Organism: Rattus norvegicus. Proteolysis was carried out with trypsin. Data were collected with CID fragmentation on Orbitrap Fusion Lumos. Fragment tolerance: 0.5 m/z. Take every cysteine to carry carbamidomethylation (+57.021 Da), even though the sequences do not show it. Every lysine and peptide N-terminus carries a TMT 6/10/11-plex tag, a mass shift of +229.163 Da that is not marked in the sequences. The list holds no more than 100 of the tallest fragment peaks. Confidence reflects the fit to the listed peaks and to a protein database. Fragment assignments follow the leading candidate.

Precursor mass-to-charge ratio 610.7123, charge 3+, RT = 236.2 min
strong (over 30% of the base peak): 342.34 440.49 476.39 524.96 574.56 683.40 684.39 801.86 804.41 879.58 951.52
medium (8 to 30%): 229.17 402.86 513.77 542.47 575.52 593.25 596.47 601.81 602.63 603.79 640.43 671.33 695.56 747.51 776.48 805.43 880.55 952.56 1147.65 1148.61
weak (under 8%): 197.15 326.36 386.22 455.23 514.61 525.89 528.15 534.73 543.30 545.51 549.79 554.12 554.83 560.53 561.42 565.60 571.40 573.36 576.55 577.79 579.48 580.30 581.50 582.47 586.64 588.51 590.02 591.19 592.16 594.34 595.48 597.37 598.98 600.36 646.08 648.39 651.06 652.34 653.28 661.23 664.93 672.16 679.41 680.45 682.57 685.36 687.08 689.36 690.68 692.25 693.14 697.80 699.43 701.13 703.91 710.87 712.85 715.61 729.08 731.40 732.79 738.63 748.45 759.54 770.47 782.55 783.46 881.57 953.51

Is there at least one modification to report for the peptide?
Modifications to report: none.

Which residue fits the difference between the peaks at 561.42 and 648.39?
The step is 86.97; serine (S) has residue mass 87.03 and matches it.

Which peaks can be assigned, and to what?
y2 at 229.17 | y4 at 683.40 | y4^2 at 342.34 | y5 at 782.55 | y6 at 879.58 | y6^2 at 440.49 | y7^2 at 513.77 | y8^2 at 542.47 | b3 at 561.42 | b4 at 648.39 | b5 at 747.51 | b6 at 804.41 | b6^2 at 402.86 | b7 at 951.52 | b7^2 at 476.39 | b8^2 at 524.96 | b9 at 1147.65 | b9^2 at 574.56 | b11^2 at 801.86 | a6 at 776.48 | y4 M+1 at 684.39 | b5 M+1 at 748.45 | b6 M+1 at 805.43 | y6 M+1 at 880.55 | b7 M+1 at 952.56

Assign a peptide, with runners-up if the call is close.
1. ALFSVGFPVPKPL [firm, 99%]

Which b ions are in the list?
b3, b4, b5, b6, b7, b8, b9 and b11.

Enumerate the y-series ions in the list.
y2, y4, y5, y6, y7 and y8.